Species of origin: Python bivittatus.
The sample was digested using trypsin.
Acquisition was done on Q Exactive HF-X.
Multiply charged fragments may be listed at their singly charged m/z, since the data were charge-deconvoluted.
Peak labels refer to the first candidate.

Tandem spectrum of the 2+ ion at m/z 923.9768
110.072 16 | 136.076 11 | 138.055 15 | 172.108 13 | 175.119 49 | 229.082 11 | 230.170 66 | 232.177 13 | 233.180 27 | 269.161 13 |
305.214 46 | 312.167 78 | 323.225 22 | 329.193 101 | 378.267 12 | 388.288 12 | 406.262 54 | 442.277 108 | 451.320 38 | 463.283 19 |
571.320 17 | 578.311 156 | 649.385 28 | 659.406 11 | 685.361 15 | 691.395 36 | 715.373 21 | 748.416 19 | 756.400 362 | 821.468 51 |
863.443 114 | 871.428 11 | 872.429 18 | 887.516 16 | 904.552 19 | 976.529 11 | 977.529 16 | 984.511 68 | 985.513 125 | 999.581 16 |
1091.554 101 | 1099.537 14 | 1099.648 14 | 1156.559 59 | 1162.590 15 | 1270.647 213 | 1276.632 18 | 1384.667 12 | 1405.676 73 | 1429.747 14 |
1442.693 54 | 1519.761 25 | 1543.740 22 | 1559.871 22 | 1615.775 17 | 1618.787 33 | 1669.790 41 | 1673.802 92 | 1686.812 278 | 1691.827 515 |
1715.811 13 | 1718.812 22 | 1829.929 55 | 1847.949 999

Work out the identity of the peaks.
ion	m/z
y1	175.119
y3	329.193
y4	442.277
y5	571.320
y6	685.361
y7	756.400
y8	871.428
y9	984.511
y10	1099.537
y11	1156.559
y13	1384.667
b1	406.262
b2	463.283
b3	578.311
b4	691.395
b5	748.416
b6	863.443
b7	976.529
b8	1091.554
b9	1162.590
b10	1276.632
b11	1405.676
y3-NH3	312.167
a1	378.267
cleaved tag	305.214

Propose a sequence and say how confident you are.
(tmtpro)-TGDLGDIDANELPGR
Chance of being right: 99%